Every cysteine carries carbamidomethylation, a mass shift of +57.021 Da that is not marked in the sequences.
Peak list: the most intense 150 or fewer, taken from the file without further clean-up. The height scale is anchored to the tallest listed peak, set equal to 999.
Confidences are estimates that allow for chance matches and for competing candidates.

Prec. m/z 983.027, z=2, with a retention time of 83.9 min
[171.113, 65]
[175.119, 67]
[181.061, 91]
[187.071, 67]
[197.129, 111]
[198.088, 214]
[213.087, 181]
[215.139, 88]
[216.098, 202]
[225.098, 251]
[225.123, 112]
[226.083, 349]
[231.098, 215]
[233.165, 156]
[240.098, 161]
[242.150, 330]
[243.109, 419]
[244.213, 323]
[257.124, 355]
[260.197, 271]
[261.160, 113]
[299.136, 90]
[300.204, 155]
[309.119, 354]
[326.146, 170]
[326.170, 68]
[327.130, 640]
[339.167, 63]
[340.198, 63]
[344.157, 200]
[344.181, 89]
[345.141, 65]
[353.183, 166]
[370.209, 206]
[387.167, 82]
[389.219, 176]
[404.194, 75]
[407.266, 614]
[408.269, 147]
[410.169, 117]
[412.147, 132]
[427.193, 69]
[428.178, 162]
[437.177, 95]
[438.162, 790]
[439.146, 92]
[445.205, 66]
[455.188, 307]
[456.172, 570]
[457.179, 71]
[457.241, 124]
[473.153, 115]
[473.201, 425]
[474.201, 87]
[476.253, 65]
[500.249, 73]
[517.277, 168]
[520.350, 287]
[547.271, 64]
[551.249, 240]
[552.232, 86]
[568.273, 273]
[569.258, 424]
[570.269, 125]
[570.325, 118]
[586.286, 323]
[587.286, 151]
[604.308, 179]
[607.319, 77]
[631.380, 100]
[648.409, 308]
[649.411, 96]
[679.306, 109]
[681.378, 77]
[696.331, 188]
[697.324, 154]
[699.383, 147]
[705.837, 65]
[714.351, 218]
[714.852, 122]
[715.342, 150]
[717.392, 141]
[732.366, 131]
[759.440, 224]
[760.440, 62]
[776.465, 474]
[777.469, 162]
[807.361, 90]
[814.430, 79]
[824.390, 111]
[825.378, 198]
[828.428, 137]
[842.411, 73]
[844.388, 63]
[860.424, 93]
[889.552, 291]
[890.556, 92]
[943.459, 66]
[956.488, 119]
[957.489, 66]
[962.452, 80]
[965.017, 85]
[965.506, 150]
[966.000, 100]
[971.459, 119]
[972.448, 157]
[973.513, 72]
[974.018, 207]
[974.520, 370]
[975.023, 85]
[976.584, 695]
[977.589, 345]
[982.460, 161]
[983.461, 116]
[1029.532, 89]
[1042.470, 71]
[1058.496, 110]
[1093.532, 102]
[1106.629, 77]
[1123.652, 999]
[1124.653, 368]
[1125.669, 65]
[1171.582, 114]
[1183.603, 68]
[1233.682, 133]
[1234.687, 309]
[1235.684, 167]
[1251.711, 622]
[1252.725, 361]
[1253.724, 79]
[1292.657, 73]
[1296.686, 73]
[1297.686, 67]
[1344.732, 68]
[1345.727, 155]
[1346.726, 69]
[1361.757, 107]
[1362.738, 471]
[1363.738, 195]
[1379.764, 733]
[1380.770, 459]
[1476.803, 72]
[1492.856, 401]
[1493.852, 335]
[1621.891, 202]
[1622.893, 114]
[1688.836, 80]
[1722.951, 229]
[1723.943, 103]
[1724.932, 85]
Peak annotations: y9 1123.652, y11 1379.764, y8 976.584, b3-17 327.130, y10 1251.711, y3 407.266, b4-17 456.172, y6 776.465, y11-17 1362.738, y11 13C 1380.770, b4 473.201, b5-17 569.258, b2 243.109, y12 1492.856, p-17^2 974.520, y9 13C 1124.653, y10 13C 1252.725, internal QQ 257.124, b2-17 226.083, y8 13C 977.589, y12 13C 1493.852, internal LQ 242.150, b5 586.286, y10-17 1234.687, y5 648.409, b4-18 455.188, y7 889.552, y4 520.350, b5-18 568.273, y2 260.197, b2-18 225.098, y14 1722.951, y6-17 759.440, internal TE 231.098, internal NT-18 198.088, p-18^2 974.018, internal LQQ 370.209, y13 1621.891, internal NT 216.098, b3 344.157, b7-17 825.378, y11-17 13C 1363.738, b6-18 696.331, internal TE-18 213.087, internal QLF 389.219, b3-18 326.146, internal LQQF 517.277, y10-17 13C 1235.684, y6 13C 777.469, b8-17 972.448, internal LF-28 233.165, b5 13C 587.286, y3 13C 408.269, internal SIQQ 457.241, b8-18 971.459, y13 13C 1622.893, b10-18 1171.582, internal LF 261.160, b7-18 824.390, b9-18 1058.496, y11-18 1361.757, y14 13C 1723.943, y5-17 631.380, y5 13C 649.411, y7 13C 890.556, internal TEL 344.181, b4 13C 474.201, y14 13C2 1724.932, p-17^2 13C 975.023, b14-17 1688.836, y10 13C2 1253.724, y9-17 1106.629, y11-18^2 681.378, internal QQF 404.194, b4-17 13C 457.179, internal TEL-18 326.170, a4 445.205, internal QFSI 476.253, internal NTE 345.141, y6-17 13C 760.440
Potential peptides: {"QNTELQQFSIQQLFIK": "near certain, 99%"}
Backbone bonds with an ion: 13 of 15
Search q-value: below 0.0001
From protein: Uncharacterized protein (EHI_135800, C4M969)
Protein's organism: Entamoeba histolytica

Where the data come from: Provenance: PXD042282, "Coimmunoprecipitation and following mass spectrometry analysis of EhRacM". Organism: Entamoeba histolytica HM-1:IMSS. Sample details: strain: HM-1:IMSS; material: trophozoites; genotype: HA-EhRacM overexpression; treatment: DSP crosslinking; medium: BIS medium; extract: anti-HA co-immunoprecipitation eluate. The digesting enzyme was trypsin. Instrument for these spectra: Orbitrap Fusion Lumos.